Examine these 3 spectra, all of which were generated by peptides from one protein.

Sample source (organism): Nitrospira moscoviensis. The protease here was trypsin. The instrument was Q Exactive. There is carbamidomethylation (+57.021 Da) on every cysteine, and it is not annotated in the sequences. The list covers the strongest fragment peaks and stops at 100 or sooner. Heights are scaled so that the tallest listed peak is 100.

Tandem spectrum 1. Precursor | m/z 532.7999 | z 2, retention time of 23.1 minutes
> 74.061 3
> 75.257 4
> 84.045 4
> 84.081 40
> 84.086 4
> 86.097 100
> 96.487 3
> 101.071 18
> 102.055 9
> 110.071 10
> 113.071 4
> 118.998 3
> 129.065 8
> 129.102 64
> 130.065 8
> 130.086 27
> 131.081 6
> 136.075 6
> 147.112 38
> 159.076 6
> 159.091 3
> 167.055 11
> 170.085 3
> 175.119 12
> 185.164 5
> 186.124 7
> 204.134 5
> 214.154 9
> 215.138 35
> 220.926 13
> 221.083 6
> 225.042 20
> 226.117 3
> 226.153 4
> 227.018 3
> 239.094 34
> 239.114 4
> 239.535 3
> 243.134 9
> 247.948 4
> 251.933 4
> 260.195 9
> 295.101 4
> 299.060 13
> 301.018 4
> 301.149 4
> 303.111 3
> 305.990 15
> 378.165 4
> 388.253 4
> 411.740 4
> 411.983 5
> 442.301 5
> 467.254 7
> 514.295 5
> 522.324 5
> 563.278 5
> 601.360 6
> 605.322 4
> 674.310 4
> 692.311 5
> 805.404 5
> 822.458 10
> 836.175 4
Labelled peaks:
147.112,y1
260.195,y2
522.324,y4
822.458,y7
411.740,y7(2+)
243.134,b2
805.404,b7
129.102,y1-18
130.086,y1-17
467.254,y8-18(2+)
215.138,a2
301.149,int(GKD)
378.165,int(DYV)
84.045,imm(E-18)
84.081,imm(K-17)
86.097,imm(L/I)
102.055,imm(E)
136.075,imm(Y)
Peptide call: LEGKDYVIK (confidence 0.95)

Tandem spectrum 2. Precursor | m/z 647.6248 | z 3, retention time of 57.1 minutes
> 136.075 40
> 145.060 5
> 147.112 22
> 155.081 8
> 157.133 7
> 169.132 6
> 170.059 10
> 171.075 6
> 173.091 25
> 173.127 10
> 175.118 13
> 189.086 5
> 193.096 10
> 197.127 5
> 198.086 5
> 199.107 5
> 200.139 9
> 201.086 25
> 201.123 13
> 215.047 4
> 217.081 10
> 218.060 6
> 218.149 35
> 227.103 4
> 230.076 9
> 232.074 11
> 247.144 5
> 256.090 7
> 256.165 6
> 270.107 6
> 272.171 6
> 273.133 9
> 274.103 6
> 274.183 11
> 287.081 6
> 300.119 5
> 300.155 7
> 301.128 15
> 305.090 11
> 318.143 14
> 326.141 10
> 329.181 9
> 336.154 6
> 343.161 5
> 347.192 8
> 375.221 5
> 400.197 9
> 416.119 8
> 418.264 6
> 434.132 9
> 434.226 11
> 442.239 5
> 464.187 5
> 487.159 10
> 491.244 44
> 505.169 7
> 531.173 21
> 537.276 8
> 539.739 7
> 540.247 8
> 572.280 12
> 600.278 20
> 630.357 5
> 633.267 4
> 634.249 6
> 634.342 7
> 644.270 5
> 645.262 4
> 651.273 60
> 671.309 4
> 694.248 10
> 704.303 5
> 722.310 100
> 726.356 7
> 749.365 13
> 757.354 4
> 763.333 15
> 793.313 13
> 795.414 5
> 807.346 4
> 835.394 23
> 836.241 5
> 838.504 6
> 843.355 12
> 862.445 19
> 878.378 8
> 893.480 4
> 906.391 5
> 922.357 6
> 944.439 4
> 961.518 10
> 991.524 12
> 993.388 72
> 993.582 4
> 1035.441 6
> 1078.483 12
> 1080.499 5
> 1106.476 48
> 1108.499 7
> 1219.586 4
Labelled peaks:
147.112,y1
218.149,y2
347.192,y3
434.226,y4
491.244,y5
651.273,y6
326.141,y6(2+)
722.310,y7
835.394,y8
671.309,y12(2+)
201.086,b2
300.155,b3
600.278,b5
763.333,b6
878.378,b7
993.388,b8
1106.476,b9
200.139,y2-18
201.123,y2-17
329.181,y3-18
633.267,y6-18
634.249,y6-17
704.303,y7-18
173.091,a2
572.280,a5
1078.483,a9
145.060,int(GS)
189.086,int(SE-28)
217.081,int(SE)
218.060,int(CG)
232.074,int(AC)
256.090,int(GSE-18)
273.133,int(YH-28)
274.103,int(GSE)
287.081,int(CGS-18)
301.128,int(YH)
305.090,int(CGS)
400.197,int(VYH)
434.132,int(CGSE)
136.075,imm(Y)
Peptide call: AEVYHYDDLLACGSEAK (confidence 0.99)

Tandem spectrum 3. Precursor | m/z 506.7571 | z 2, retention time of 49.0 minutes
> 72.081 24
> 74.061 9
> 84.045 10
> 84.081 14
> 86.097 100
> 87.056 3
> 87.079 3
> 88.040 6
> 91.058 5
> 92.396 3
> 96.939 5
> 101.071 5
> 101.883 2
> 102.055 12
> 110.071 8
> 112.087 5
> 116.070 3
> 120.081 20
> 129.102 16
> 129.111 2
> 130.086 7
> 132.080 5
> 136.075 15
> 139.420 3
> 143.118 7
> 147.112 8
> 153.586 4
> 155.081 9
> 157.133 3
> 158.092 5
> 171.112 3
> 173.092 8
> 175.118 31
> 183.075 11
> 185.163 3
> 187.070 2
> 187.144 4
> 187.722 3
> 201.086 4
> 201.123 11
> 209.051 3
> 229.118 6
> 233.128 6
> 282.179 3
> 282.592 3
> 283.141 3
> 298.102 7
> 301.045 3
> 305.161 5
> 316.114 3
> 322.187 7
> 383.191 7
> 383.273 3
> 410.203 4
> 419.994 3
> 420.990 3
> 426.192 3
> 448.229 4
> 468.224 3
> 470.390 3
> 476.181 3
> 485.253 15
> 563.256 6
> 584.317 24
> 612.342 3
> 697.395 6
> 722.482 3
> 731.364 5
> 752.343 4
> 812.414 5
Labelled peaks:
175.118,y1
322.187,y2
485.253,y3
584.317,y4
697.395,y5
812.414,y6
201.086,b2
316.114,b3
158.092,y1-17
305.161,y2-17
468.224,y3-17
183.075,b2-18
298.102,b3-18
102.055,a1
173.092,a2
187.070,int(AD)
201.123,int(DI-28)
229.118,int(DI)
410.203,int(VYF)
72.081,imm(V)
84.045,imm(E-18)
86.097,imm(L/I)
88.040,imm(D)
112.087,imm(R-17)
120.081,imm(F)
136.075,imm(Y)
Peptide call: EADIVYFR (confidence 0.99)

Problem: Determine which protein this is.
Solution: Ribosome-binding ATPase YchF (ychF, A0A0K2G823).

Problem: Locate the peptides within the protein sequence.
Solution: AEVYHYDDLLACGSEAK (319-335), LEGKDYVIK (344-352), EADIVYFR (353-360).

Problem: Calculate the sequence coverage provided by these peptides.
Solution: Out of 363 residues, 34; that is 9%.